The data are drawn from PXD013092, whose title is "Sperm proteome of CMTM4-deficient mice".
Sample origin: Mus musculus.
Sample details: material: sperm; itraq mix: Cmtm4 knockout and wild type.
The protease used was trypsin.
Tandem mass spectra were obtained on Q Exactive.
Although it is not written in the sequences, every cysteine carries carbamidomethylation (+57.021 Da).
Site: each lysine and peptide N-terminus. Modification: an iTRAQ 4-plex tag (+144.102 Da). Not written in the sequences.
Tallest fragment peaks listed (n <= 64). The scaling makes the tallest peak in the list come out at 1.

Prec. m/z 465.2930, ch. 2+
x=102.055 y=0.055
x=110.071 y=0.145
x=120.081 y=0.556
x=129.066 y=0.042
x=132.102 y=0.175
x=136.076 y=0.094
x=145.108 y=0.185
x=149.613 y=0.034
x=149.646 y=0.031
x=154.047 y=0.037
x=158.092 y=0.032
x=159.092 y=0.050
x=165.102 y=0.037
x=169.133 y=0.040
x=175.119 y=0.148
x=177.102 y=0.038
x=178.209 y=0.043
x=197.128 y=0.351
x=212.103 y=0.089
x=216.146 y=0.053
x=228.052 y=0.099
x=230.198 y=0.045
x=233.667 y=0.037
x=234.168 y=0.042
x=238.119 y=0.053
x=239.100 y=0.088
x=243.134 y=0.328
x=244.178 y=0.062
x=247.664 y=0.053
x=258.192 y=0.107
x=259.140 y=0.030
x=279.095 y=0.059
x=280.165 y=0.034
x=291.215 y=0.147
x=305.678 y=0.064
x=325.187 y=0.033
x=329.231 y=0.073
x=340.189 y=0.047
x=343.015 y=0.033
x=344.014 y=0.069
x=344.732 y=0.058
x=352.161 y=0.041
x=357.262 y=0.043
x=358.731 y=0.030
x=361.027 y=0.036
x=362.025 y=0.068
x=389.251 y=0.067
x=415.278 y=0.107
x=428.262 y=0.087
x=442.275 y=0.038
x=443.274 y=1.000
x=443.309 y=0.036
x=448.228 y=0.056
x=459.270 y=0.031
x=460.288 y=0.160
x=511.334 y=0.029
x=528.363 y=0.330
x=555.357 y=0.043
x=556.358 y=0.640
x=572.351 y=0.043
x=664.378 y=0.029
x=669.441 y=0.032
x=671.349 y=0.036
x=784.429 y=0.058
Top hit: LANLIEI
Match probability: 45%
Next best: LANILEL (45%)
Leucine and isoleucine cannot be told apart here.
Neutral mass: 928.571 Da
Fragment assignments (best match): 102.055 [imm. E] | 132.102 [y(1)] | 145.108 [cleaved tag] | 230.198 [a(1)] | 243.134 [y(2)-H2O] | 258.192 [b(1)] | 329.231 [b(2)] | 415.278 [a(3)] | 443.274 [b(3)] | 528.363 [a(4)] | 556.358 [b(4)] | 669.441 [b(5)]